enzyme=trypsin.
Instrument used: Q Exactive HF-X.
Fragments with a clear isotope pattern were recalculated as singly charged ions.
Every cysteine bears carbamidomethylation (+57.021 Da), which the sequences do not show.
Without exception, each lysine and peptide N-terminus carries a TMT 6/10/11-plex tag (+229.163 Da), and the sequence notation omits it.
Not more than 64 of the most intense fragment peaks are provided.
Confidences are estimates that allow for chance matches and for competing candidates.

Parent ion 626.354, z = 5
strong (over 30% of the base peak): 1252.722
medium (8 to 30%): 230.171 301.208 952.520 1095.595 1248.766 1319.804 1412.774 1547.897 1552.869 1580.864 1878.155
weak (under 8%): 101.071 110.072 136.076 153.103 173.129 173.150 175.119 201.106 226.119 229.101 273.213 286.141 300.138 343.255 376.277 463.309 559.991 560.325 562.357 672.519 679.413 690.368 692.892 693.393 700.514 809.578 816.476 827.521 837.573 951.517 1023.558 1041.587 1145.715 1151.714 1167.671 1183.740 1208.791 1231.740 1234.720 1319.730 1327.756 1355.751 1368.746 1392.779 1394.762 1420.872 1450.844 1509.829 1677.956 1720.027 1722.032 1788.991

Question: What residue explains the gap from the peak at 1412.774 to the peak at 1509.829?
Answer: Gap: 97.055 | Match: proline (P) | Residue mass: 97.053

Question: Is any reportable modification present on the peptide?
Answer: No reportable modification.

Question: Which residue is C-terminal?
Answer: Lysine, K.

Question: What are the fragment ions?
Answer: 1412.774 [b12], 230.171 [intact tag], 1248.766 [y10], 1547.897 [y13], 1319.804 [y11], 1580.864 [b14], 1552.869 [a14], 376.277 [y1], 1450.844 [y12], 1151.714 [y9], 1509.829 [b13], 463.309 [y2], 1231.740 [y10-NH3], 1167.671 [b9], 827.521 [y6], 1394.762 [b12-H2O], 343.255 [b1], 300.138 [int. APM], 1355.751 [b11], 1327.756 [a11], 226.119 [int. GPA]

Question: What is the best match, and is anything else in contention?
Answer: {"IVAERPGTNSTGPAPMAPPRAPGPLSK": "99%"}

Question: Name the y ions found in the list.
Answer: y1, y2, y6, y9, y10, y11, y12 and y13.

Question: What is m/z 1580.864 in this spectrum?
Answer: Peak m/z 1580.864 -> b14: the first 14 residues (IVAERPGTNSTGPA), charge 1+.

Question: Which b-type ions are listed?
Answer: b1, b9, b11, b12, b13 and b14.

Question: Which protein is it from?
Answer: Transcription intermediary factor 1-beta (TRIM28, Q13263), residues 408 to 434.